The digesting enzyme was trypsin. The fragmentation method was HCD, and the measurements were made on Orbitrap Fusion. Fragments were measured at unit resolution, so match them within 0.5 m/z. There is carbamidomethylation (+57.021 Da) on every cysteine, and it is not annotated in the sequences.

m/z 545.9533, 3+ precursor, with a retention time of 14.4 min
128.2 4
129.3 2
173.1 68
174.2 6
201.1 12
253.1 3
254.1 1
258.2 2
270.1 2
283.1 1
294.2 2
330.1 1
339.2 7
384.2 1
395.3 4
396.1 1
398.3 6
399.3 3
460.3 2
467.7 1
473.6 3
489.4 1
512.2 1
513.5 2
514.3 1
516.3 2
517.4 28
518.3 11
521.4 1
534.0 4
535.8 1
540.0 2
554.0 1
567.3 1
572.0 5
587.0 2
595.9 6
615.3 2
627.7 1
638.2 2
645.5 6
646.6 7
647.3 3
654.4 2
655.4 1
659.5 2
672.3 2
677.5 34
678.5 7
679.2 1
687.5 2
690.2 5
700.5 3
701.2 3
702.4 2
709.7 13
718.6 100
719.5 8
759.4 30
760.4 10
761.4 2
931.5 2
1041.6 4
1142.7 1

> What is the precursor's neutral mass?
1634.838 Da = 3 × (m/z − 1.00728).

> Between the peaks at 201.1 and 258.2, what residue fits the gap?
Taking the difference yields 57.1, in agreement with glycine (G), residue mass 57.0.

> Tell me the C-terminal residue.
Lysine (K)

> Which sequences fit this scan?
1. SIGSTGGRQDPGKTFK [0.99]

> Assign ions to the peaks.
173.1,a2
201.1,b2
258.2,b3
339.2,y6++
395.3,y3
517.4,y15+++
587.0,y11-H2O++
595.9,y11++
646.6,y12++
659.5,y6-H2O
677.5,y6
678.5,y6 M+1
690.2,y13++
709.7,y14-H2O++ or y14-NH3++
718.6,y14++

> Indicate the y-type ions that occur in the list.
y3, y6, y11, y12, y13, y14 and y15.

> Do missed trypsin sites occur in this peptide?
No cut occurred after R8 and K13, so the count is 2.

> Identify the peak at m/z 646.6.
At m/z 646.6 the ion is y12++, which denotes the last 12 residues (TGGRQDPGKTFK), charge 2+.